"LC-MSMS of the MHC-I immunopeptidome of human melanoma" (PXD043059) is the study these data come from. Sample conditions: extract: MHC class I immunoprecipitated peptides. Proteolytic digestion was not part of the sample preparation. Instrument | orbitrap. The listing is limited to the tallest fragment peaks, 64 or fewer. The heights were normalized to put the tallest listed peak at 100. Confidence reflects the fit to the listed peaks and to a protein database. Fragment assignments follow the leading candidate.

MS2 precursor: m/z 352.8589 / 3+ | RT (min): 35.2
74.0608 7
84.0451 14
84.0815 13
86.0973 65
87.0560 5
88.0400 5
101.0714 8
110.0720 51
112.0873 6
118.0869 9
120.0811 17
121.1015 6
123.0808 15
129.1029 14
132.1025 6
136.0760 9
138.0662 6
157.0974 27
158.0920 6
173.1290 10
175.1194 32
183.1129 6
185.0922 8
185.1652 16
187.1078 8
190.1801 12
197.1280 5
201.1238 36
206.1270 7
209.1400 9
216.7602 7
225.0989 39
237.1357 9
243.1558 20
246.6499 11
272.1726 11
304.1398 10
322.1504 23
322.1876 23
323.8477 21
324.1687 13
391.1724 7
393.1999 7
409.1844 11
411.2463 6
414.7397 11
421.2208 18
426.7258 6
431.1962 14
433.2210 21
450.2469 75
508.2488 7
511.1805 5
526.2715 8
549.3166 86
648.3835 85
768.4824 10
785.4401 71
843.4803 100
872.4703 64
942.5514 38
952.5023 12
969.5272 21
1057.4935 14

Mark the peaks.
84.0451 (immonium Q-NH3) | 101.0714 (immonium Q) | 110.0720 (immonium H) | 112.0873 (immonium R-NH3) | 120.0811 (immonium F) | 157.0974 (a2) | 158.0920 (y1-NH3) | 175.1194 (y1) | 185.0922 (b2) | 209.1400 (HV-CO internal) | 225.0989 (SH internal) | 237.1357 (HV internal) | 304.1398 (PSH-H2O internal) | 322.1504 (PSH internal) | 322.1876 (y2) | 323.8477 (y8 3+) | 324.1687 (SHV internal) | 391.1724 (b4-H2O) | 409.1844 (b4) | 421.2208 (PSHV internal) | 433.2210 (y3-NH3) | 450.2469 (y3) | 508.2488 (b5) | 549.3166 (y4) | 648.3835 (y5) | 785.4401 (y6) | 872.4703 (y7) | 952.5023 (y8-NH3) | 969.5272 (y8)

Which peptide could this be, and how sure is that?
SPSHVVQFR (confident)